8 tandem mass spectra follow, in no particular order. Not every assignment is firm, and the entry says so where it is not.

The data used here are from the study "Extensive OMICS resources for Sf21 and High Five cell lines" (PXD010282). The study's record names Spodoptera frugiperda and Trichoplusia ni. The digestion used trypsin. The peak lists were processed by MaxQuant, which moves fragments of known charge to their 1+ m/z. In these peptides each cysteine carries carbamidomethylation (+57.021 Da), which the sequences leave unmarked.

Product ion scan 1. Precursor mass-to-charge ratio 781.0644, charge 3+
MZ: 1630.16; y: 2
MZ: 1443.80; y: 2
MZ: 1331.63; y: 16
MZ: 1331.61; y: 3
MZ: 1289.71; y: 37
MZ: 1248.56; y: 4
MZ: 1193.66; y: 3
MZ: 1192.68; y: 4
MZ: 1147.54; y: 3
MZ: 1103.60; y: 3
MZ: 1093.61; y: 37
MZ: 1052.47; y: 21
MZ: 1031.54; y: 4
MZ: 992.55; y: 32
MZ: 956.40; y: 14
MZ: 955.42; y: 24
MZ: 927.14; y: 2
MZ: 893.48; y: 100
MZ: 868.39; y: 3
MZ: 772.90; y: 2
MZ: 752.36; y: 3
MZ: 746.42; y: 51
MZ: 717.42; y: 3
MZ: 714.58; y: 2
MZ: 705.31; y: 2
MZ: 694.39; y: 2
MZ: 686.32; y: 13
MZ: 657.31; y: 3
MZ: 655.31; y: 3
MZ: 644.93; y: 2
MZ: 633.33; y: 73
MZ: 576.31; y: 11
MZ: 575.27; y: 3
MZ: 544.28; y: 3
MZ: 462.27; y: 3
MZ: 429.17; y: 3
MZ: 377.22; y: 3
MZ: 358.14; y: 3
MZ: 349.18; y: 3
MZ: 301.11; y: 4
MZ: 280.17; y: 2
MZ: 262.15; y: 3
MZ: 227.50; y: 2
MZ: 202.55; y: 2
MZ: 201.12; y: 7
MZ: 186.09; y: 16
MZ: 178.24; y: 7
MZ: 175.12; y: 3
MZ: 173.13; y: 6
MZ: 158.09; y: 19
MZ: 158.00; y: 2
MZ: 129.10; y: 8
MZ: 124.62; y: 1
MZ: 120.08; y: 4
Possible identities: {"NAN(+0.98)GAKEPDGPPVTVFIGNISSR": 0.98}
Calculated mass: 2340.1710 Da
From protein: RNA-binding protein 25 (LOC113506776, A0A7E5WX46)
Precursor neutral mass: 2340.171 Da
Fragment matches:
120.08: imm F
158.09: a2
173.13: int. VT-CO
175.12: y1
186.09: b2
201.12: int. VT
262.15: y2
301.11: b3
349.18: y3
358.14: b4
429.17: b5
462.27: y4
575.27: b12 2+
576.31: y5
633.33: y6
686.32: b7
746.42: y7
893.48: y8
955.42: b10
992.55: y9
1031.54: b21-H2O 2+
1052.47: b11
1093.61: y10
1192.68: y11
1289.71: y12
1331.63: b14-H2O
1443.80: y14

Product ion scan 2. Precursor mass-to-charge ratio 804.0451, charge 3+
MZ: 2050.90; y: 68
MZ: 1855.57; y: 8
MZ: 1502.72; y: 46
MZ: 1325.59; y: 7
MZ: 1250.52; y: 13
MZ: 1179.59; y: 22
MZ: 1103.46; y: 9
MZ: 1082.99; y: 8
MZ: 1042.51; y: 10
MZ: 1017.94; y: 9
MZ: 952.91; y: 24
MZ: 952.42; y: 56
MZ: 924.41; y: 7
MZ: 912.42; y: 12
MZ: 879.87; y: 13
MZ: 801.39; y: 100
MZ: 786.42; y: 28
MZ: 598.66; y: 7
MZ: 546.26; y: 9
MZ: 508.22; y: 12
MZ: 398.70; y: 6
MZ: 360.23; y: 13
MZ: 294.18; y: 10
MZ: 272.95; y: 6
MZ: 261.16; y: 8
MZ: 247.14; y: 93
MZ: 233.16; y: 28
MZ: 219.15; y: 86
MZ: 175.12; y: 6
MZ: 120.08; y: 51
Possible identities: {"VFIFGDNN(+0.98)GEHHLQPGTHDFK": 0.85, "VFIFGDN(+0.98)NGEHHLQPGTHDFK": 0.05}
Calculated mass: 2409.1138 Da
From protein: Arrestin domain-containing protein 17-like isoform X1 (LOC113503511, A0A7E5WKM4)
Precursor neutral mass: 2409.113 Da
Fragment matches, assuming the first:
120.08: imm F
219.15: a2
233.16: int. FI-CO
247.14: b2
261.16: int. FI
294.18: y2
360.23: b3
508.22: int. PGTHD
546.26: y4
801.39: y7
912.42: y8-NH3
952.42: y17 2+
1179.59: y10
1502.72: y13
2050.90: y18

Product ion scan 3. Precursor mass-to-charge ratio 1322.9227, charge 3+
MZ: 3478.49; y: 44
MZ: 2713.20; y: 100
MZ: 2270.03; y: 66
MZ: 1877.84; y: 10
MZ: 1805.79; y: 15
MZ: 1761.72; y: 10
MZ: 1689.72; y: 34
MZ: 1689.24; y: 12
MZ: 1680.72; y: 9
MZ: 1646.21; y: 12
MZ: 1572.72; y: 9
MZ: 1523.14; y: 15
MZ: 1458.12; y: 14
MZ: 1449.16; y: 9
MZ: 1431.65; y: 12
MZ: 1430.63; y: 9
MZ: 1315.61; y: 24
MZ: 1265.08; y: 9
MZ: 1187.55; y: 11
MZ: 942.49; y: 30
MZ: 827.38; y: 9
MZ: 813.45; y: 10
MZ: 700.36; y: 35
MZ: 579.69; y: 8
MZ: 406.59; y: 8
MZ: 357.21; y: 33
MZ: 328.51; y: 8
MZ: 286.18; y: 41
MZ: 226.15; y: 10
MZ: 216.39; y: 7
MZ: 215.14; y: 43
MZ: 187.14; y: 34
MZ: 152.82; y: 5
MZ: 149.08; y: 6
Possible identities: {"TLAAMTSFVESDGEGAEPKPSVSEDDEEDELPARDEL at M+1": 0.90}
Calculated mass: 3964.7532 Da
From protein: Protein disulfide-isomerase (LOC113501048, A0A7E5WAY7)
Precursor neutral mass: 3965.746 Da (M+1 peak)
Fragment matches:
187.14: a2
215.14: b2
226.15: int. PK
286.18: b3
357.21: b4
700.36: y6
813.45: y7
942.49: y8
1315.61: y11
1430.63: y12
1458.12: y27 2+
1680.72: y31-NH3 2+
1689.24: y31 2+
1761.72: y15
2270.03: y20
2713.20: y25
3478.49: y32

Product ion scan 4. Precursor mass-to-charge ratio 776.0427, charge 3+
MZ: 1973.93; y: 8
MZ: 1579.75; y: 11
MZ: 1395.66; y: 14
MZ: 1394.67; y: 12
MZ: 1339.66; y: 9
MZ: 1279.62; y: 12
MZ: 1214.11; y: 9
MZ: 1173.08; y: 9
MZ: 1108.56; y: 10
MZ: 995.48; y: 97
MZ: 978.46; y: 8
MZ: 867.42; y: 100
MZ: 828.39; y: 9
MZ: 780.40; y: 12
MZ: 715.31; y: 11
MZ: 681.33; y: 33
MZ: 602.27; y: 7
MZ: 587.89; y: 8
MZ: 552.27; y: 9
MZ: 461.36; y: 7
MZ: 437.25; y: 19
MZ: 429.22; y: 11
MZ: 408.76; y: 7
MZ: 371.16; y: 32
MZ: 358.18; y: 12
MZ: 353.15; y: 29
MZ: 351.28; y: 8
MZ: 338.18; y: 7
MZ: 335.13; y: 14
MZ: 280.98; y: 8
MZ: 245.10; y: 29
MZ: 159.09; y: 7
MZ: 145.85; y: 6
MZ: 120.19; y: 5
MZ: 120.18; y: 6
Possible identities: {"EATSIPM(+15.99)LAN(+0.98)GNIQSVEDVYR at M+2": 0.90}
Calculated mass: 2323.1002 Da
From protein: tRNA-dihydrouridine(16/17) synthase [NAD(P)(+)] (LOC113506029, A0A7E5WV28)
Precursor neutral mass: 2325.106 Da (M+2 peak)
Fragment matches:
245.10: int. PM(+15.99)
338.18: y2
358.18: int. IPM(+15.99)
371.16: b4-H2O
437.25: y3
552.27: y4
681.33: y5
780.40: y6
867.42: y7
978.46: y8-NH3
995.48: y8
1108.56: y9
1279.62: y11
1394.67: y12

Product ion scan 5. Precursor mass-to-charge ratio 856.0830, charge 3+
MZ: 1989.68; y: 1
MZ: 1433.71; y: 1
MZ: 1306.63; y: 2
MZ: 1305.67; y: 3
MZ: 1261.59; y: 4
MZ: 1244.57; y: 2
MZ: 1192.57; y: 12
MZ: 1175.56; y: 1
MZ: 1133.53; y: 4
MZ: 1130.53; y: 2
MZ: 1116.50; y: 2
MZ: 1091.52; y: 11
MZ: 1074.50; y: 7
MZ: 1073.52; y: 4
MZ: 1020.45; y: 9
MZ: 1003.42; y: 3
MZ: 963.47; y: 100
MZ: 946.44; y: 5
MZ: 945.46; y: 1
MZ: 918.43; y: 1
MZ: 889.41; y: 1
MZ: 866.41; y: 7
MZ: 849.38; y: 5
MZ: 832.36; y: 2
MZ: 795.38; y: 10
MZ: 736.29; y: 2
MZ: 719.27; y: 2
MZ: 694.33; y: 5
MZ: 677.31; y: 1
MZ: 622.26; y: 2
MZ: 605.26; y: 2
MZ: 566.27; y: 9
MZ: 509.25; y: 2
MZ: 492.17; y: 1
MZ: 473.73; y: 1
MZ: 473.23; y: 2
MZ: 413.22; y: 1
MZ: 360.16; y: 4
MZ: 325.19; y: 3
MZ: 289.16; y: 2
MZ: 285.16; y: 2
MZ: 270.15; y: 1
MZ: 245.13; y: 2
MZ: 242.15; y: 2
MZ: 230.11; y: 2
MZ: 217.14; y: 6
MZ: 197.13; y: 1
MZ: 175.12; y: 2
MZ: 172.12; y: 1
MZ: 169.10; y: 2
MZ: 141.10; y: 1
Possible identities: {"MLDFN(+0.98)NINGLQLTQPATQGGYGGR": 0.90, "MLDFNN(+0.98)INGLQLTQPATQGGYGGR": 0.05}
Calculated mass: 2565.2282 Da
Precursor neutral mass: 2565.227 Da
Fragment matches, assuming the first:
141.10: int. PA-CO
169.10: int. PA
175.12: y1
217.14: a2
230.11: int. TQ
242.15: int. LQ
245.13: b2
270.15: int. PAT
285.16: int. ING
289.16: y3
360.16: b3
413.22: int. NGLQ
473.23: y10-H2O 2+
492.17: int. DFN(+0.98)N
509.25: y5
566.27: y6
622.26: b5
677.31: y7-NH3
694.33: y7
719.27: b6-NH3
736.29: b6
795.38: y8
832.36: b7-NH3
849.38: b7
866.41: y9
945.46: y10-H2O
946.44: y10-NH3
963.47: y10
1003.42: b9-NH3
1020.45: b9
1073.52: y11-H2O
1074.50: y11-NH3
1091.52: y11
1116.50: b10-NH3
1133.53: b10
1192.57: y12
1244.57: b11-NH3
1261.59: b11
1305.67: y13
1433.71: y14

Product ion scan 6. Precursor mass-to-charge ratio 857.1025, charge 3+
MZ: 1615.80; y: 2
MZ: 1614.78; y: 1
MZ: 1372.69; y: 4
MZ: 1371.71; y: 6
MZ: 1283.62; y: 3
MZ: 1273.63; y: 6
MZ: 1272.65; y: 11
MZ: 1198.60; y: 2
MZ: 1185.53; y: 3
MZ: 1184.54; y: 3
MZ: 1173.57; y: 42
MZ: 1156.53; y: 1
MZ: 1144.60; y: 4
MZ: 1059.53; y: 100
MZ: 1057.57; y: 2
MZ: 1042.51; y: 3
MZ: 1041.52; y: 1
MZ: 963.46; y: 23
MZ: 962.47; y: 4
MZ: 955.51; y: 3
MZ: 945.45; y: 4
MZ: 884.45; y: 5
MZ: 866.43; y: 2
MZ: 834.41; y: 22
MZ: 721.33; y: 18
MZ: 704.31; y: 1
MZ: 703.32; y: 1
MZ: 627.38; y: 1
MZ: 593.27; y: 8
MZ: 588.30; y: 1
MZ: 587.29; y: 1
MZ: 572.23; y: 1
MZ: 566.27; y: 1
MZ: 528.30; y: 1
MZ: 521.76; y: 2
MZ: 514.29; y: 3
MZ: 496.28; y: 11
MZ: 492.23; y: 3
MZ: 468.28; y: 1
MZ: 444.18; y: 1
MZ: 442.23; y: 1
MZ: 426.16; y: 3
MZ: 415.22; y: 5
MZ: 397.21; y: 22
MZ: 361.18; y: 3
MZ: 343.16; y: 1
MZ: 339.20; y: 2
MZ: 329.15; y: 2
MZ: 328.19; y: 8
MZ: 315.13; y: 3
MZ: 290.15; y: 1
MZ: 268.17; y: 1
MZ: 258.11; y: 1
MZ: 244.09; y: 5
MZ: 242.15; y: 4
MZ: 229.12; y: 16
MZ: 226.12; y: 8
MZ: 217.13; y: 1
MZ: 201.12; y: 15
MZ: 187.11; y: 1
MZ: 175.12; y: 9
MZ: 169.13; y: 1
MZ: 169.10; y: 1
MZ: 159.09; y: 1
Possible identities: {"DLVSVLQEAN(+0.98)QVVNPQLQTMADR": 0.85, "DLVSVLQEANQ(+0.98)VVNPQLQTMADR": 0.10}
Calculated mass: 2568.2854 Da
Precursor neutral mass: 2568.286 Da
Fragment matches, assuming the first:
169.10: int. VS-H2O
175.12: y1
187.11: int. VS
201.12: a2
226.12: int. PQ
229.12: b2
242.15: int. LQ
244.09: int. N(+0.98)Q
258.11: int. QE
290.15: y2
315.13: int. AN(+0.98)Q
328.19: b3
329.15: int. QEA
339.20: int. PQL
343.16: int. N(+0.98)QV
361.18: y3
397.21: b4-H2O
415.22: b4
442.23: int. LQEA
492.23: y4
496.28: b5-H2O
514.29: b5
521.76: y9-NH3 2+
587.29: y10 2+
593.27: y5
627.38: b6
703.32: y6-H2O
704.31: y6-NH3
721.33: y6
834.41: y7
945.45: y8-NH3
955.51: b9
962.47: y8
963.46: y17-NH3 2+
1041.52: y9-H2O
1042.51: y9-NH3
1059.53: y9
1156.53: y10-NH3
1173.57: y10
1198.60: b11
1272.65: y11
1371.71: y12
1614.78: y14

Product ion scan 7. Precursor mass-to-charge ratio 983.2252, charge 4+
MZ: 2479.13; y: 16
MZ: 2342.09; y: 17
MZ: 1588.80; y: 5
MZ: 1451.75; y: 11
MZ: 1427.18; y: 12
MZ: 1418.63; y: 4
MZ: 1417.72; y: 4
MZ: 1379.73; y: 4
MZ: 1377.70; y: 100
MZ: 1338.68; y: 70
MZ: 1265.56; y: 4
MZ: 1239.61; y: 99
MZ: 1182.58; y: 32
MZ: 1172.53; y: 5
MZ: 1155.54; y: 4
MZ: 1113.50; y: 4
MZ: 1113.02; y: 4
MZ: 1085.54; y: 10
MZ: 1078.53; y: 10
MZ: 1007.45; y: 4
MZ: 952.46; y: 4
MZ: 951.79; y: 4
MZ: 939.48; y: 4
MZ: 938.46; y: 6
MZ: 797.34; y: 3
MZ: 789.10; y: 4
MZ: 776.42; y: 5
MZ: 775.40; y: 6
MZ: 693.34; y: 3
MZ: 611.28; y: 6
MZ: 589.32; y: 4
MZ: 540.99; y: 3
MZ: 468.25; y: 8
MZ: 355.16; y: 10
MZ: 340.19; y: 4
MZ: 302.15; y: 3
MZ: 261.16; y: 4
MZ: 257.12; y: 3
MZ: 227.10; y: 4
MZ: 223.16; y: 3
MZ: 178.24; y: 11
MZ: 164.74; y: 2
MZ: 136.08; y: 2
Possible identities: {"LPEQPQQQQPGGQQQ(+0.98)DHDTTVHIVGPFYSVQSAQR": 0.15, "LPEQPQQQQPGGQ(+0.98)QQDHDTTVHIVGPFYSVQSAQR": 0.15, "LPEQPQQQQPGGQQ(+0.98)QDHDTTVHIVGPFYSVQSAQR": 0.15, "LPEQPQQQQ(+0.98)PGGQQQDHDTTVHIVGPFYSVQSAQR": 0.10}
Precursor neutral mass: 3928.872 Da
Fragment matches, assuming the first:
136.08: imm Y
227.10: int. PE
257.12: int. QQ
340.19: b3
355.16: int. PEQ
468.25: b4
589.32: y5
775.40: y7
938.46: y8
951.79: y26 3+
1085.54: y9
1113.50: b20-NH3 2+
1182.58: y10
1239.61: y11
1338.68: y12
1427.18: y26 2+
1451.75: y13
1588.80: y14
2342.09: b21
2479.13: b22

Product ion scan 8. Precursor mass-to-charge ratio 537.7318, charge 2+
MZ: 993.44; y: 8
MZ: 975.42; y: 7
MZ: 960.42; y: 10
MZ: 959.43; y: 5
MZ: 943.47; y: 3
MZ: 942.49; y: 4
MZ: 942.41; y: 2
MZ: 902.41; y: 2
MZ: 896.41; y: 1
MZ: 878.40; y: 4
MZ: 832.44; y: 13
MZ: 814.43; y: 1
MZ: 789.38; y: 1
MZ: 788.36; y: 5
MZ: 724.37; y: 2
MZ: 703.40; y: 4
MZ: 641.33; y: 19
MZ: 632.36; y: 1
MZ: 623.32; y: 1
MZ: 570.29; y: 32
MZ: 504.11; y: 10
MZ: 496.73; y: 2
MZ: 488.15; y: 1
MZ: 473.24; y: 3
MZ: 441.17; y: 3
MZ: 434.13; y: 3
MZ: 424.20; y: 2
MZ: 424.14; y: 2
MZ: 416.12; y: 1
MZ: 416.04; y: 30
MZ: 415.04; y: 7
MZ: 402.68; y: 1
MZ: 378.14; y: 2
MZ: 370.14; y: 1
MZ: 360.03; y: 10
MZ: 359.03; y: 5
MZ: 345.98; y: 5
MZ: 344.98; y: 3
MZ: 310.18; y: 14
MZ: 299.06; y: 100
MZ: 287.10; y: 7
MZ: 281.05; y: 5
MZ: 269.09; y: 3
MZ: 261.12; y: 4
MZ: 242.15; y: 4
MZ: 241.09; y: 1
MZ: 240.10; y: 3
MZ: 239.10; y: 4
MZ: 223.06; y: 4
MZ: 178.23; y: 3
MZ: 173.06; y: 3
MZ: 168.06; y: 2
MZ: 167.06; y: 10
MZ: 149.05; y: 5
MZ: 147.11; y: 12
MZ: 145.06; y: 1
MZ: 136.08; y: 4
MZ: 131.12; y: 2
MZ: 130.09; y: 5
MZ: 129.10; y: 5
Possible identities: {"N(+0.98)GNM(+15.99)APYYK": 0.99}
Calculated mass: 1073.4488 Da
From protein: 26S proteasome non-ATPase regulatory subunit 6 (LOC113493521, A0A7E5VGH0)
Precursor neutral mass: 1073.449 Da
Fragment matches:
129.10: y1-H2O
130.09: y1-NH3
136.08: imm Y
145.06: a2
147.11: y1
173.06: b2
269.09: b3-H2O
287.10: b3
310.18: y2
370.14: b4-CH4SO
416.12: b4-H2O
434.13: b4
441.17: b5-CH4SO
473.24: y3
488.15: b5-NH3
570.29: y4
641.33: y5
724.37: y6-CH4SO
788.36: y6
902.41: y7
942.41: y8-NH3
959.43: y8